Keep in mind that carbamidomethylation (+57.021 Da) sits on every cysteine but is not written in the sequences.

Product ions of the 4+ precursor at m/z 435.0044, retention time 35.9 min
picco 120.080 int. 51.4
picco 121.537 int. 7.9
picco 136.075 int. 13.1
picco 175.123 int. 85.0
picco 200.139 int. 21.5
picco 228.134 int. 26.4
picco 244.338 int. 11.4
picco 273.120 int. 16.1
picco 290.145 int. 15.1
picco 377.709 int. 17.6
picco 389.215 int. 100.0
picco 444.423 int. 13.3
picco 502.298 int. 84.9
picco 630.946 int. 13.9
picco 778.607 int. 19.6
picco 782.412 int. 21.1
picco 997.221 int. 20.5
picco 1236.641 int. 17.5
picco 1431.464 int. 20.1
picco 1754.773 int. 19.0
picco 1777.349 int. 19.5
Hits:
- NILPHRFPFLLVDR | fairly high, 90%
Mods: none | Calculated monoisotopic mass: 1735.9886 Da | Precursor mass error: -0.1 ppm | Share of listed intensity explained: 55% | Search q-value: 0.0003 | Stretches of unproven order: N1-I2, L3-L10, D13-R14
Explained peaks: y2 (290.145) | y3 (389.215) | y4 (502.298) | b2 (228.134) | y2-NH3 (273.120) | a2 (200.139) | internal PHRFPF (782.412) | imm. F (120.080)

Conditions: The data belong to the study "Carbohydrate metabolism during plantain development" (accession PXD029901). The sample under study is from Musa AAB Group. Sample conditions: material: fruit pulp; extract: phenol extraction, ammonium acetate precipitation, tryptic digest. Protease for the digest: trypsin. The peptides were measured on Q Exactive.